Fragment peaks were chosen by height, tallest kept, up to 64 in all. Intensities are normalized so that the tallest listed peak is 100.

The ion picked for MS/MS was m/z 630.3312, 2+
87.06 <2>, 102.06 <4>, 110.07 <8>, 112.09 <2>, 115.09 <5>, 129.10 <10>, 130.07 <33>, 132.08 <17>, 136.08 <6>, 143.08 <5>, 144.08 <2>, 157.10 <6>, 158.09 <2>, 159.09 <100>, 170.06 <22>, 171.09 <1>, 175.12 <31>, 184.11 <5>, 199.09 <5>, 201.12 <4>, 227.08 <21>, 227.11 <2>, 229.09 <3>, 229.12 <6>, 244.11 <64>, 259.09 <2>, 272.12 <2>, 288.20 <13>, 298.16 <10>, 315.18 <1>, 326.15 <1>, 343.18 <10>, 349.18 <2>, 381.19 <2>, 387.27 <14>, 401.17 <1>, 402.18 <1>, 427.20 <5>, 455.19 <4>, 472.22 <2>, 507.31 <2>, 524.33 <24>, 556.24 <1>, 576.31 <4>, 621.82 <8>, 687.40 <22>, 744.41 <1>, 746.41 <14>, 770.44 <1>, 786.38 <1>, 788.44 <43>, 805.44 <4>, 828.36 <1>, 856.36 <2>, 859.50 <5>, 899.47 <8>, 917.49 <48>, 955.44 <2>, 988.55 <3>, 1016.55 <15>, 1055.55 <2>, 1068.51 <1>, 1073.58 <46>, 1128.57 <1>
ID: WGVETYHVLR
Confidence in the match: near certain
Could also be: n/a
Elemental formula: C59H86N16O15
Calculated monoisotopic mass: 1258.6459 Da
Precursor error: +1.6 ppm
Explained intensity: 72%
Bonds covered: 9 of 9
Interpreted peaks:
175.12  y1
288.20  y2
387.27  y3
524.33  y4
687.40  y5
788.44  y6
917.49  y7
1016.55  y8
1073.58  y9
244.11  b2
343.18  b3
472.22  b4
158.09  y1-NH3
507.31  y4-NH3
770.44  y6-H2O
899.47  y7-H2O
1055.55  y9-H2O
315.18  a3
621.82  prec-NH3++
129.10  internal GV-CO
157.10  internal GV
201.12  internal VE-CO
229.12  internal VE
402.18  internal TYH
102.06  Imm-E
110.07  Imm-H
112.09  Imm-R-NH3
136.08  Imm-Y
159.09  Imm-W

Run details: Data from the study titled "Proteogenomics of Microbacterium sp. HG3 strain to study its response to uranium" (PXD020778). Sample species: Microbacterium sp. The sample: strain: HG3. Enzyme used for proteolysis: trypsin. MS/MS acquired on Q Exactive HF.